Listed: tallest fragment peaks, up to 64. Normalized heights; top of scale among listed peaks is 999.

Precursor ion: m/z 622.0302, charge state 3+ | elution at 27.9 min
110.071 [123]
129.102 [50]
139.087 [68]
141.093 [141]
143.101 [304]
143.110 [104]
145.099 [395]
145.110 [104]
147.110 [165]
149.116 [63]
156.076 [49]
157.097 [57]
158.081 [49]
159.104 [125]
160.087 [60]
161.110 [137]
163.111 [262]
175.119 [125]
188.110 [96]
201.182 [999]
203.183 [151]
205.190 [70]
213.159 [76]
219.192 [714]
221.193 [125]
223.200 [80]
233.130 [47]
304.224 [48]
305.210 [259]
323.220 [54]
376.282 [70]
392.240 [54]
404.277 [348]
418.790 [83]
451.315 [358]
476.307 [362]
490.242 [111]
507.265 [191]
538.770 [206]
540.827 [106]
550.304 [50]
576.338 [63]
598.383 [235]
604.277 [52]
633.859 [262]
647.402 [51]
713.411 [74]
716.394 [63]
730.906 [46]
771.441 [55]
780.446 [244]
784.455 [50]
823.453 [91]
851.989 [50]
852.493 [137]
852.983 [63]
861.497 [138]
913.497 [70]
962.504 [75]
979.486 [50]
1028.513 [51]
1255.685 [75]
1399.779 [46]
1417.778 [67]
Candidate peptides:
* [iTRAQ8plex]-VK[iTRAQ8plex]DEADFK[iTRAQ8plex] (0.90)
Modifications: an iTRAQ 8-plex tag on the N-terminus, an iTRAQ 8-plex tag on K2 and an iTRAQ 8-plex tag on K8 | Theoretical neutral mass: 1863.0870 Da | Intensity explained: 27% | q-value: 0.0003 | From protein: Putative filamin-A isoform X3 (C7M84_021887, A0A423U897) | Protein's organism: Penaeus vannamei
Marked peaks: 305.210 = intact tag | 376.282 = a_1 | 404.277 = b_1 | 418.790 = b_2++ | 451.315 = y_1 | 476.307 = b_3++ | 540.827 = b_4++ | 576.338 = b_5++ | 598.383 = y_2 | 633.859 = b_6++ | 713.411 = y_3 | 730.906 = y_7++ | 784.455 = y_4 | 913.497 = y_5 | 1028.513 = y_6

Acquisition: organism=Penaeus vannamei. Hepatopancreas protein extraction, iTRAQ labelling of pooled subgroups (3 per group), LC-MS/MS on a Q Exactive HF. The sample: material: hepatopancreas; treatment: white spot syndrome virus infection; time: 12 h post infection. Peptides were produced with trypsin as the protease. Mass spectrometer: Q Exactive HF.